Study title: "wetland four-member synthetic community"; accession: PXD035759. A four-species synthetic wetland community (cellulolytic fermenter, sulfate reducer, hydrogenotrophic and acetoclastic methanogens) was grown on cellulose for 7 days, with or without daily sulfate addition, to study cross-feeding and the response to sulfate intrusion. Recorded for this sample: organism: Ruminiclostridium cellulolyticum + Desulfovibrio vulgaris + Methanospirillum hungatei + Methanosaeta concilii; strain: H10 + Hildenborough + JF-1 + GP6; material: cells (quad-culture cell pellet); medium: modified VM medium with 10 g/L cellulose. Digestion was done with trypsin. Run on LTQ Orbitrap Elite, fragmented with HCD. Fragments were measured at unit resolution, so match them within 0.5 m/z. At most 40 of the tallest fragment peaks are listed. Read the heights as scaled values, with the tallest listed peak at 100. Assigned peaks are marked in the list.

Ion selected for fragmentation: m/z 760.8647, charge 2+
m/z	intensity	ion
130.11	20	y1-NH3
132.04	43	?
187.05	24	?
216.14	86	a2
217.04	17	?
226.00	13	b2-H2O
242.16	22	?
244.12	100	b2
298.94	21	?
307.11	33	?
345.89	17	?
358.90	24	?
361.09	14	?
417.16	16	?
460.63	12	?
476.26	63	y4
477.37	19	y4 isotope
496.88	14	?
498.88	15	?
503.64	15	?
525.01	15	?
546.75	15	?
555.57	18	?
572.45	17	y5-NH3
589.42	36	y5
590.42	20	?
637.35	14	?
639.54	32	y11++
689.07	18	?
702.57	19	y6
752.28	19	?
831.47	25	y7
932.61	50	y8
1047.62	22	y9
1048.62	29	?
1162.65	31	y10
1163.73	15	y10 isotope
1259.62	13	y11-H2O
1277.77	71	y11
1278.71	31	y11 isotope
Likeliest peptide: GWDDDTELISNKK (confidence 0.99)
Modified residues: none | Molecular formula: C65H101N17O25 | Monoisotopic mass: 1519.7155 Da | Error: -0.4 ppm | Matched intensity: 60% | Backbone bonds with an ion: 8 of 12 | Protein match: Outer membrane efflux protein (Ccel_3395, B8I1P8) | Species: Ruminiclostridium cellulolyticum | Measured neutral mass: 1519.715 Da